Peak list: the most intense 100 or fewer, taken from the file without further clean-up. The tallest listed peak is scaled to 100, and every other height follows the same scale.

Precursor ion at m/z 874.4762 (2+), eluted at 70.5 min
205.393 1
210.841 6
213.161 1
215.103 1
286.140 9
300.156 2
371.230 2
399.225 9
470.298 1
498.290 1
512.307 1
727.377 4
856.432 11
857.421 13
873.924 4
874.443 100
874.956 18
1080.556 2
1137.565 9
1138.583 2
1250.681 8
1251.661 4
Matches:
#1 VDALVIGGGMANTFLAAK	90%
PTMs: none | Formula: C78H130N20O23S | Calculated monoisotopic mass: 1746.9338 Da | Mass error: +2.3 ppm | Share of listed intensity explained: 22% | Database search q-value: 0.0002 | Protein match: Phosphoglycerate kinase (pgk, Q9L560) | Measured neutral mass: 1746.938 Da
Marked peaks: {"1137.565": "y12", "286.140": "b3", "399.225": "b4", "1250.681": "y13", "300.156": "int(DAL)", "371.230": "a4", "1080.556": "y11", "498.290": "b5", "213.161": "int(LV)", "470.298": "a5", "215.103": "b2"}

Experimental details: Source organism: Brucella abortus. Recorded for this sample: strain: 104-M; material: cells. Digestion enzyme: trypsin. The peptides were measured on Q Exactive.